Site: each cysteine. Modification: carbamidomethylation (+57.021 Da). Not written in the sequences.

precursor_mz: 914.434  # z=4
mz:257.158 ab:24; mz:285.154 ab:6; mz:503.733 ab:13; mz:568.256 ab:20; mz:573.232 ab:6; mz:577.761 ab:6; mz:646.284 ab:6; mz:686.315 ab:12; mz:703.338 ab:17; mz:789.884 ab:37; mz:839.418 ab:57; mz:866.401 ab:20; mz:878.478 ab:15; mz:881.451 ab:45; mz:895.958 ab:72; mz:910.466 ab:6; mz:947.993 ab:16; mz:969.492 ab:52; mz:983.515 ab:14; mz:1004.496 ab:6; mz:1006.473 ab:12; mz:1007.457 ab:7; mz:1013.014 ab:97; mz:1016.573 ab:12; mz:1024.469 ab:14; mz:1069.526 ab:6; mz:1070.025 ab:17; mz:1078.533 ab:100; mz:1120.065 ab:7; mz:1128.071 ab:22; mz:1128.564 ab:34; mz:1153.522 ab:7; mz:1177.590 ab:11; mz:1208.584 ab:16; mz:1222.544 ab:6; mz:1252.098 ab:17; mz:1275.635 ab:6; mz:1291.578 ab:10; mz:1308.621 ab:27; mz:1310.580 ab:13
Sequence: IN[Deamidated]AFNAAYGTESCVMSFIVNRPSNEPGFYLER
How sure: about even, 55%
Could also be: INAFN[Deamidated]AAYGTESCVMSFIVNRPSNEPGFYLER (less likely, 30%)
The doubt is over which residue is modified.
Source protein: Multifunctional fusion protein (rbcS, Q9TK51); Residues: 82-113; Organism: Phaeodactylum tricornutum
Peak labels, assuming the first: y7 (881.45), y11 (1308.62), y13^2 (789.88), y14^2 (839.42), y15^2 (895.96), y16^2 (969.49), y17^2 (1013.01), y18^2 (1078.53), y19^2 (1128.07), b7 (703.34), b8 (866.40), b10 (1024.47), b11 (1153.52), y11-NH3 (1291.58), y17-NH3^2 (1004.50), y18-H2O^2 (1069.53), y18-NH3^2 (1070.03), b7-NH3 (686.32), b10-H2O (1006.47), b10-NH3 (1007.46), b12-H2O (1222.54), y19^2 iso1 (1128.56)

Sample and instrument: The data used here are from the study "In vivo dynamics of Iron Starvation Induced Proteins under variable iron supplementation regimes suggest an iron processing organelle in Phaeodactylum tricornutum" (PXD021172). Organism(s): Phaeodactylum tricornutum. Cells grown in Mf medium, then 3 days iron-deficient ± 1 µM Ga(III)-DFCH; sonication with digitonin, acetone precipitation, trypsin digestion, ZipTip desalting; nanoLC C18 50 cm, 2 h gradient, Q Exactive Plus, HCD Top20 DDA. The sample: material: cells. The proteins had been digested by trypsin. The measurements were made on Q Exactive Plus.